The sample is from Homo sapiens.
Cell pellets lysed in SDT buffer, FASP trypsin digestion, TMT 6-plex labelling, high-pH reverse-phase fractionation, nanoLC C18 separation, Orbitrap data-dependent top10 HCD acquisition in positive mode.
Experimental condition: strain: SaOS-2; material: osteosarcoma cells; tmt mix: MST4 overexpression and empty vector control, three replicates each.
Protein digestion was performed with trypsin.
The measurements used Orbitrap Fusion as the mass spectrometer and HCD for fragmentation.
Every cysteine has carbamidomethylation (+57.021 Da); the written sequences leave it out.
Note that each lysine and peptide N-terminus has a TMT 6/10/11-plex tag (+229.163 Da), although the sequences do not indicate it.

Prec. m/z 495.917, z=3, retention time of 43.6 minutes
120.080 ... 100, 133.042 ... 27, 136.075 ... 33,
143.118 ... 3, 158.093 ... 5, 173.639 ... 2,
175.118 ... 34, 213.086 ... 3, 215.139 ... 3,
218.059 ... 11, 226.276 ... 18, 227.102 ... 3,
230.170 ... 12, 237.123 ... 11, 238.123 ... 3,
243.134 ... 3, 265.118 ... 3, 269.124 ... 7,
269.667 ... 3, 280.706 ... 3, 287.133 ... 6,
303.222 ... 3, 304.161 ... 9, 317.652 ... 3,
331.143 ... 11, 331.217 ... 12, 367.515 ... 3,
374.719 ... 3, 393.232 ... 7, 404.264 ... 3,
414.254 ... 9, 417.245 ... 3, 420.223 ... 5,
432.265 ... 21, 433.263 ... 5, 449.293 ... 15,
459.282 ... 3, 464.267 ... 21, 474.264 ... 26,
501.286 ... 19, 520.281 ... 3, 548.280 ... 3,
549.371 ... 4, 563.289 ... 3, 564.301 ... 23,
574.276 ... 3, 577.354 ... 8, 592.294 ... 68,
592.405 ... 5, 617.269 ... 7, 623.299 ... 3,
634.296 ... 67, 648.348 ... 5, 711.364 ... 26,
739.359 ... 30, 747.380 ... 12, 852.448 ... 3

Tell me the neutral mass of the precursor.
1484.729 Da = 3 × (m/z − 1.00728).

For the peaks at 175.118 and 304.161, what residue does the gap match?
The observed gap, 129.043, agrees with the residue mass of glutamate (E), 129.043.

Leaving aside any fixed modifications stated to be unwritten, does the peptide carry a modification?
None to report.

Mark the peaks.
175.118 -> y_1 +R; 304.161 -> y_2 +E; 417.245 -> y_3 +L; 474.264 -> y_4 +G; 634.296 -> y_5 +C; 317.652 -> y_5++; 747.380 -> y_6 +I; 331.217 -> b_1 +T; 432.265 -> b_2 +T; 592.294 -> b_3 +C; 739.359 -> b_4 +F; 852.448 -> b_5 +I; 158.093 -> y_1-NH3; 287.133 -> y_2-NH3; 617.269 -> y_5-NH3; 414.254 -> b_2-H2O; 303.222 -> a_1; 564.301 -> a_3; 711.364 -> a_4; 215.139 -> LE-CO internal; 218.059 -> CG internal; 243.134 -> LE internal; 331.143 -> ICG internal; 120.080 -> imm. F; 133.042 -> imm. C(cam); 230.170 -> whole tag

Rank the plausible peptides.
TTCFICGLER
Reliability: high, 99%
Next best: none